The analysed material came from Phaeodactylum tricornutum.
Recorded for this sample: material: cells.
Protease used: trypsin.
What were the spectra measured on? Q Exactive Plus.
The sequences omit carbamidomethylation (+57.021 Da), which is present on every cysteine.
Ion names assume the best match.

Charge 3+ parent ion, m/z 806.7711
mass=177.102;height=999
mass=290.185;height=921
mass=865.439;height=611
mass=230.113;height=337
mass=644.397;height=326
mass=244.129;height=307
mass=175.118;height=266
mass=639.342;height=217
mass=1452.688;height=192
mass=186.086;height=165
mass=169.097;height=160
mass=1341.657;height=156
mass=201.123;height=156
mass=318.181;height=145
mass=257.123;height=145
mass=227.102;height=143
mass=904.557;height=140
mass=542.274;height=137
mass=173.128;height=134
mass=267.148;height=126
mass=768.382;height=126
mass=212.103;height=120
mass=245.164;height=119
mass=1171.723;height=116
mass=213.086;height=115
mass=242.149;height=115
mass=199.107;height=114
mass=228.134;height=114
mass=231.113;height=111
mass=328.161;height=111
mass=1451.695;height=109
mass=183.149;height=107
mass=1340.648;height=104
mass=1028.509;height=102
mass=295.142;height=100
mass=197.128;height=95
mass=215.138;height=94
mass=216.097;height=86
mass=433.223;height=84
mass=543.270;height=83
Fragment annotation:
m/z 644.397: y6
m/z 904.557: y8
m/z 186.086: b2
m/z 257.123: b3
m/z 328.161: b4
m/z 215.138: y4-NH3++
Call: NAAAYALGNASVGSPAVFLPTIVSK - 90%
Modifications: none | Calculated monoisotopic mass: 2417.2955 Da | Intensity explained: 12% | Bond coverage: 5 of 24 | Protein match: TATA-binding protein interacting (TIP20) domain-containing protein (PTTT1_LOCUS8438, A0A8J9X1Z0) | Position in protein: 1074-1098 | Observed mass: 2417.291 Da | Residues whose order the peaks leave open: N1-A2, Y5-V17, F18-L19, P20-K25